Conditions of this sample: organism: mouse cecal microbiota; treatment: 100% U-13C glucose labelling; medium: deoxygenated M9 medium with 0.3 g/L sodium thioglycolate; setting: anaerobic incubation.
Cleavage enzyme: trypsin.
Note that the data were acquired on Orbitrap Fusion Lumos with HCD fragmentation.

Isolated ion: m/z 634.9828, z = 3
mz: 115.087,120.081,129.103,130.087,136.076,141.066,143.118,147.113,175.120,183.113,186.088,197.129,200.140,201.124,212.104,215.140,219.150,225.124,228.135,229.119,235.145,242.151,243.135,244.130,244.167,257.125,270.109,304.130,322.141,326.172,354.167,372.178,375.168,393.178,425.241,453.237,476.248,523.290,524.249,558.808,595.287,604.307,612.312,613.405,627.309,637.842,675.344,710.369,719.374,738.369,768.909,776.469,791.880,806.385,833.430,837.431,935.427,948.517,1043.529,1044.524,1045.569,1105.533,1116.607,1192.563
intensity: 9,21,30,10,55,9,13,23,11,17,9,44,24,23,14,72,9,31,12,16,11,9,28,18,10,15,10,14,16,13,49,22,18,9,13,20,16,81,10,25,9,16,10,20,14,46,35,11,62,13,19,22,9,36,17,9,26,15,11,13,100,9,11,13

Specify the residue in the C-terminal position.
That is lysine (K).

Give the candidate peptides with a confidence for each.
AANAGGVAVSGLEMAQNSQK, 99%

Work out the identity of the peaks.
115.087 = a2+ | 129.103 = y1-H2O+ | 130.087 = y1-NH3+ | 147.113 = y1+ | 257.125 = b3+ | 476.248 = y4+ | 524.249 = b7-NH3+ | 595.287 = b8-NH3+ | 604.307 = y5+ | 612.312 = b8+ | 675.344 = y6+ | 806.385 = y7+ | 837.431 = b11-H2O+ | 935.427 = y8+ | 1105.533 = y10+ | 1192.563 = y11+

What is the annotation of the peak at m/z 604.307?
The signal at m/z 604.307 is annotated y5+: the last 5 residues (QNSQK), charge 1+.

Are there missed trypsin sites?
No missed cleavages.